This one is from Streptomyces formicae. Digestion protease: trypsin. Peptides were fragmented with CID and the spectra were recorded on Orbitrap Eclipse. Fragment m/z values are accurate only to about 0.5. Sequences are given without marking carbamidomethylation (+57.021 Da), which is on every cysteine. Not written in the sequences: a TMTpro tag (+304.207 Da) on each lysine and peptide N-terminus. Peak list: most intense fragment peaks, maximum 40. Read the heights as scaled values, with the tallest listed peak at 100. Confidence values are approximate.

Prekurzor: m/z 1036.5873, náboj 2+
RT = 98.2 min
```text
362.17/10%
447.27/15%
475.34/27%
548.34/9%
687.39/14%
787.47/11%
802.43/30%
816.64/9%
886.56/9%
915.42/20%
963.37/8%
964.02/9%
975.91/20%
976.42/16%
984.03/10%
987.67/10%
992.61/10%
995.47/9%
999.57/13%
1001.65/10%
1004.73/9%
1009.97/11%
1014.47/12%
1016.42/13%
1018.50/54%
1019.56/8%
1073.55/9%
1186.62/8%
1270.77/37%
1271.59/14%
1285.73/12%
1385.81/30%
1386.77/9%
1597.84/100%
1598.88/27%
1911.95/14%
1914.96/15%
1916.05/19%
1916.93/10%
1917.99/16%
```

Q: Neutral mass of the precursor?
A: It comes to 2071.160 Da, via (m/z − 1.00728) × 2.

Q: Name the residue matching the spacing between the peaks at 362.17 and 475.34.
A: The residue mass of leucine or isoleucine (L/I) is 113.08, which matches the gap of 113.17.

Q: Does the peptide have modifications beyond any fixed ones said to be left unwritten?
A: No, none to report.

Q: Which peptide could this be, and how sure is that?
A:
  GIPDDATVLVNILGTNR	firm

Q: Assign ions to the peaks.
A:
m/z 447.27: y4
m/z 787.47: y7
m/z 886.56: y8
m/z 999.57: y9
m/z 1270.77: y12
m/z 1385.81: y13
m/z 1597.84: y15
m/z 362.17: b1
m/z 475.34: b2
m/z 687.39: b4
m/z 802.43: b5
m/z 1073.55: b8
m/z 1186.62: b9
m/z 1285.73: b10
m/z 1271.59: y12 iso1
m/z 1386.77: y13 iso1
m/z 1598.88: y15 iso1